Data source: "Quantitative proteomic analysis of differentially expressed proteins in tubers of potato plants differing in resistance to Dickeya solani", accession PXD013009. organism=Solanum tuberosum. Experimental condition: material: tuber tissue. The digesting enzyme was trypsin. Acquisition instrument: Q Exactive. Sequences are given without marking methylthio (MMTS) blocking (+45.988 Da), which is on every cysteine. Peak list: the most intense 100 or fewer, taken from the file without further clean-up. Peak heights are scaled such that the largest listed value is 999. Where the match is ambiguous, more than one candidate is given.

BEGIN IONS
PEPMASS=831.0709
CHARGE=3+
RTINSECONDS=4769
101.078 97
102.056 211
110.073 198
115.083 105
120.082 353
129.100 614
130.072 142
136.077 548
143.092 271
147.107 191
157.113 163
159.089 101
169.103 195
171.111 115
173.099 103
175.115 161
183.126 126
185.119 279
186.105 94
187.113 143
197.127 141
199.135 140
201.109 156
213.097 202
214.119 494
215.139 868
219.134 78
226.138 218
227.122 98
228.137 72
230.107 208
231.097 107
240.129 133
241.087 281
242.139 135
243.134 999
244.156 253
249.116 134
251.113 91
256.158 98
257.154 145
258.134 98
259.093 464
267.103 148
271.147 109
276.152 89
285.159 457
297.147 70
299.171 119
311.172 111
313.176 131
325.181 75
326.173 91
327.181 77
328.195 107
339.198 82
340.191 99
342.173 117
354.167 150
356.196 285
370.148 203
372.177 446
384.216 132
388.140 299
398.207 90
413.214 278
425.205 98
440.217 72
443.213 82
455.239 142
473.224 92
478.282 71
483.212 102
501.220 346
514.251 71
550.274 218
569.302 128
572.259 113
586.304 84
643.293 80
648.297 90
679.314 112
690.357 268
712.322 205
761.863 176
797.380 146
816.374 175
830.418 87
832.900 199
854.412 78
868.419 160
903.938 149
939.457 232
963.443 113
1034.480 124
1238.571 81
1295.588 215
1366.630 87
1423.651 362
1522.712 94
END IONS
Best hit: IEEEIAAAAAVGAGGFAFHEHHEK 0.99
PTMs: none
Chemical formula: C111H163N31O35
Theoretical neutral mass: 2490.1928 Da
Mass error: -0.8 ppm
Share of listed intensity explained: 42%
Cleavages seen: 19 of 23
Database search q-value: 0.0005
Residues whose order the peaks leave open: I1-E2, G15-F16, H22-K24
Marked peaks:
243.13  b2
215.14  a2
214.12  AAA internal
372.18  b3
1423.65  y13
120.08  Imm-F
501.22  b4
413.21  y3
939.46  y19 2+
550.27  y4
1295.59  y11
102.06  Imm-E
712.32  y13 2+
832.90  y16 2+
110.07  Imm-H
761.86  y14 2+
816.37  y6
868.42  y17 2+
354.17  b3-H2O
903.94  y18 2+
797.38  y15 2+
1034.48  y8
299.17  AAVG internal
963.44  y7
679.31  y5
483.21  b4-H2O
1522.71  y14
473.22  y7-H2O 2+
648.30  y11 2+
1366.63  y12
443.21  EEIA internal
1238.57  y10